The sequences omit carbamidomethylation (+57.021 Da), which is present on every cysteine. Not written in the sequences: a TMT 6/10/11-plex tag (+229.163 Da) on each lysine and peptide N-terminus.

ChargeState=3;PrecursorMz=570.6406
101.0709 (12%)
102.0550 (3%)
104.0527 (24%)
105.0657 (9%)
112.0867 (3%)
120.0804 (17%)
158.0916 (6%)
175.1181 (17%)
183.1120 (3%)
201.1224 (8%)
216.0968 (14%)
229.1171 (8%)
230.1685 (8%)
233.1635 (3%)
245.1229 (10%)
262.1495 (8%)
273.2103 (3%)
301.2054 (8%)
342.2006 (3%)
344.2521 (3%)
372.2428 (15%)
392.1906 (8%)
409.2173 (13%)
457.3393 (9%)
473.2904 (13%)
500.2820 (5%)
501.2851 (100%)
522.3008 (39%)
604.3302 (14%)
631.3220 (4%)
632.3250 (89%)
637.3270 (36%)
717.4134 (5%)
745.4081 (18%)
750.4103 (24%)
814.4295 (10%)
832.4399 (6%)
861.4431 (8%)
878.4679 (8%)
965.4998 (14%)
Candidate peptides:
* AAEMLSQLDLFSR (prob. 99%)
Modifications: only the fixed ones; Formula: C72[13C]4H125N18[15N]O23S; Bonds covered: 12 of 12; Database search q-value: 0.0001; Protein match: Immunoglobulin-binding protein 1 (IGBP1, P78318); Protein's organism: Homo sapiens; Precursor neutral mass: 1708.900 Da
Annotated peaks: y1 +R = 175.1181, y2 +S = 262.1495, y3 +F = 409.2173, y4 +L = 522.3008, y5 +D = 637.3270, y6 +L = 750.4103, y7 +Q = 878.4679, y8 +S = 965.4998, b1 +A = 301.2054, b2 +A = 372.2428, b3 +E = 501.2851, b4 +M = 632.3250, b5 +L = 745.4081, b6 +S = 832.4399, y1-NH3 = 158.0916, y2-NH3 = 245.1229, y3-NH3 = 392.1906, y7-NH3 = 861.4431, b6-H2O = 814.4295, a1 = 273.2103, a3 = 473.2904, a4 = 604.3302, a5 = 717.4134, internal LS-H2O = 183.1120, internal LS = 201.1224, internal SQ = 216.0968, internal LD = 229.1171, internal LDL = 342.2006, Imm-Q = 101.0709, Imm-E = 102.0550, Imm-M = 104.0527, Imm-R-NH3 = 112.0867, Imm-F = 120.0804, intact tag = 230.1685

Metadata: The analysed material came from Homo sapiens. Sample conditions: strain: A549; material: cells; time: 3 days after transfection; medium: DMEM with 10% fetal calf serum; mixed conditions: siControl and siKMT9alpha knock-down, 4 replicates each. The proteins were cleaved with trypsin. The instrument in this experiment was Q Exactive; ions were fragmented by HCD.